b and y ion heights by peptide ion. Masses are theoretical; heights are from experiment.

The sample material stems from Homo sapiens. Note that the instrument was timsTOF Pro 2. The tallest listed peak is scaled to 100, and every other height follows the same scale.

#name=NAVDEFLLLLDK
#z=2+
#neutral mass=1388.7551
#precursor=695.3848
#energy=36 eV
| Product m/z | Intensity | Annotation |
| :-: | :-: | :-: |
| 262.140 | 32.7 | y2 |
| 285.156 | 62.3 | b3 |
| 375.224 | 72.9 | y3 |
| 400.183 | 65.4 | b4 |
| 488.308 | 100.0 | y4 |
| 601.392 | 62.9 | y5 |
| 714.476 | 95.0 | y6 |
| 789.378 | 38.4 | b7 |
| 861.544 | 94.3 | y7 |
| 990.587 | 58.5 | y8 |
| 1105.614 | 76.7 | y9 |
| 1204.682 | 59.8 | y10 |
//

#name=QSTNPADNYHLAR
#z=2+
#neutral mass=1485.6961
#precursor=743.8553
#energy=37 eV
| Product m/z | Intensity | Annotation |
| :-: | :-: | :-: |
| 246.156 | 63.7 | y2 |
| 496.299 | 44.4 | y4 |
| 659.362 | 20.0 | y5 |
| 773.405 | 82.2 | y6 |
| 888.432 | 48.1 | y7 |
| 1056.522 | 100.0 | y9 |
| 1128.470 | 56.3 | b10 |
| 1241.555 | 9.6 | b11 |
| 1271.613 | 51.9 | y11 |
//

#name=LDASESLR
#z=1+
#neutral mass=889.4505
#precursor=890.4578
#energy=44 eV
| Product m/z | Intensity | Annotation |
| :-: | :-: | :-: |
| 288.203 | 50.5 | y2 |
| 375.235 | 16.8 | y3 |
| 603.262 | 100.0 | b6 |
| 662.347 | 59.8 | y6 |
| 777.374 | 79.4 | y7 |
//

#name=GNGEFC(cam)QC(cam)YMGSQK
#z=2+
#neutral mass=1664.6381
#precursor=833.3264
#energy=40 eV
| Product m/z | Intensity | Annotation |
| :-: | :-: | :-: |
| 358.136 | 35.7 | b4 |
| 362.203 | 46.6 | y3 |
| 419.225 | 100.0 | y4 |
| 505.204 | 26.0 | b5 |
| 550.265 | 26.9 | y5 |
| 665.235 | 34.4 | b6 |
| 713.329 | 44.1 | y6 |
| 793.293 | 37.0 | b7 |
| 873.359 | 58.4 | y7 |
| 953.324 | 21.4 | b8 |
| 1001.418 | 43.3 | y8 |
| 1116.387 | 37.0 | b9 |
| 1161.449 | 29.4 | y9 |
| 1308.517 | 21.9 | y10 |
| 1494.581 | 26.0 | y12 |
//

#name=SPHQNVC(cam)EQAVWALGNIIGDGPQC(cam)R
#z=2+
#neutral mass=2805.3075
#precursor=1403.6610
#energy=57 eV
| Product m/z | Intensity | Annotation |
| :-: | :-: | :-: |
| 564.253 | 54.3 | b5 |
| 617.282 | 19.8 | y5 |
| 732.309 | 84.5 | y6 |
| 789.331 | 100.0 | y7 |
| 1151.490 | 91.4 | b10 |
| 1250.558 | 46.6 | b11 |
//

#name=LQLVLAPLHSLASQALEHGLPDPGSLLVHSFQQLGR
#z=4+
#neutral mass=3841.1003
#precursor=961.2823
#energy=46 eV
| Product m/z | Intensity | Annotation |
| :-: | :-: | :-: |
| 242.150 | 77.7 | b2 |
| 355.234 | 29.3 | b3 |
| 567.386 | 47.8 | b5 |
| 638.424 | 51.6 | b6 |
| 692.888 | 71.7 | y12^2+ |
| 748.410 | 60.3 | y6 |
| 769.926 | 58.7 | y14^2+ |
| 835.442 | 59.8 | y7 |
| 875.965 | 63.0 | y16^2+ |
| 961.018 | 38.6 | y18^2+ |
| 961.547 | 100.0 | b18^2+ |
| 972.501 | 38.0 | y8 |
| 1029.548 | 31.0 | y19^2+ |
| 1152.639 | 37.0 | b22^2+ |
//

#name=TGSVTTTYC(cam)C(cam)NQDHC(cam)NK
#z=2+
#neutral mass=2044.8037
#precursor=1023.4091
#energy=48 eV
| Product m/z | Intensity | Annotation |
| :-: | :-: | :-: |
| 446.225 | 80.9 | b5 |
| 801.331 | 100.0 | y6 |
| 915.374 | 59.6 | y7 |
| 1075.404 | 47.9 | y8 |
| 1398.498 | 39.4 | y10 |
//

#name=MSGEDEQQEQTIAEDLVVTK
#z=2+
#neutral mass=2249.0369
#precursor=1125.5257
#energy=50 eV
| Product m/z | Intensity | Annotation |
| :-: | :-: | :-: |
| 347.229 | 37.8 | y3 |
| 520.171 | 100.0 | b5 |
| 559.381 | 43.1 | y5 |
| 649.213 | 32.4 | b6 |
| 777.272 | 28.0 | b7 |
| 803.451 | 48.4 | y7 |
| 874.488 | 31.1 | y8 |
| 987.572 | 26.2 | y9 |
| 1034.373 | 23.6 | b9 |
| 1088.620 | 37.8 | y10 |
| 1345.721 | 4.0 | y12 |
//

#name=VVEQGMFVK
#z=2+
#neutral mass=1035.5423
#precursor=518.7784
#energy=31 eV
| Product m/z | Intensity | Annotation |
| :-: | :-: | :-: |
| 393.250 | 80.2 | y3 |
| 513.267 | 78.2 | b5 |
| 524.290 | 84.2 | y4 |
| 581.312 | 100.0 | y5 |
| 644.307 | 88.1 | b6 |
| 709.370 | 89.1 | y6 |
| 838.413 | 73.3 | y7 |
| 937.481 | 77.2 | y8 |
//